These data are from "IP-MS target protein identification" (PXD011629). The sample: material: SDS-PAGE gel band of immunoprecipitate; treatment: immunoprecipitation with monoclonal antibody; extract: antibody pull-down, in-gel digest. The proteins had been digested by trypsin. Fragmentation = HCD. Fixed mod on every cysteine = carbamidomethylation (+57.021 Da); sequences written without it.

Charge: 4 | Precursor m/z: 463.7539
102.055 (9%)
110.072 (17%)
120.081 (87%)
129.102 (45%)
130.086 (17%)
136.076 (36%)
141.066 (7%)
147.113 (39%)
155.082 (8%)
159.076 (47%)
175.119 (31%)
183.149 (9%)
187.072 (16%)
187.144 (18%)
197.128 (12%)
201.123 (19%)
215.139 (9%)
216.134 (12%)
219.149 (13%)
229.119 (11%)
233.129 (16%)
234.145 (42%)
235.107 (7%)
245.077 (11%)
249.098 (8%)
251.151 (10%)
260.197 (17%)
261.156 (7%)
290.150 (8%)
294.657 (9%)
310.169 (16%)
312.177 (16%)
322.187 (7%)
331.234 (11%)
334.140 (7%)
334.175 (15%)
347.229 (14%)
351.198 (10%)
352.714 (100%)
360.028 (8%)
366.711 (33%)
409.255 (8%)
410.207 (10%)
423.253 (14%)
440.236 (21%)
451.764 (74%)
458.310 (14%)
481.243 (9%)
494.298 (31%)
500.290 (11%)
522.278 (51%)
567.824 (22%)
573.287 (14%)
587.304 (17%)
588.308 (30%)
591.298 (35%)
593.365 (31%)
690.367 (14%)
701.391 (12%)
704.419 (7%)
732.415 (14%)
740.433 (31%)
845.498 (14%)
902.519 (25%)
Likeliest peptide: VREHPLLGPYVEDLSK (prob. 99%)
Modifications: none | Monoisotopic mass: 1850.9890 Da | Matched intensity: 51% | Cleavages seen: 11 of 15 | Observed mass: 1850.986 Da | Order not shown by the fragments: V1-H4, E12-D13
Fragment annotation: 102.055 (imm E), 110.072 (imm H), 120.081 (b2-NH3²⁺), 129.102 (y1-H2O), 130.086 (y1-NH3), 136.076 (imm Y), 147.113 (y1), 155.082 (int GP), 201.123 (int LS), 216.134 (y2-H2O), 229.119 (int VE), 234.145 (y2), 245.077 (int ED), 310.169 (b5²⁺), 347.229 (y3), 366.711 (b6²⁺), 423.253 (b7²⁺), 451.764 (b8²⁺), 500.290 (b9²⁺), 522.278 (b4), 573.287 (y5-H2O), 591.298 (y5), 690.367 (y6), 704.419 (a6), 732.415 (b6), 845.498 (b7), 902.519 (b8)
Apparently also in the isolation window: DAFVYAIK/2 at m/z 463.75, with 187.072 (b2), 260.197 (y2), 331.234 (y3), 334.140 (b3), 494.298 (y4), 593.365 (y5), 740.433 (y6)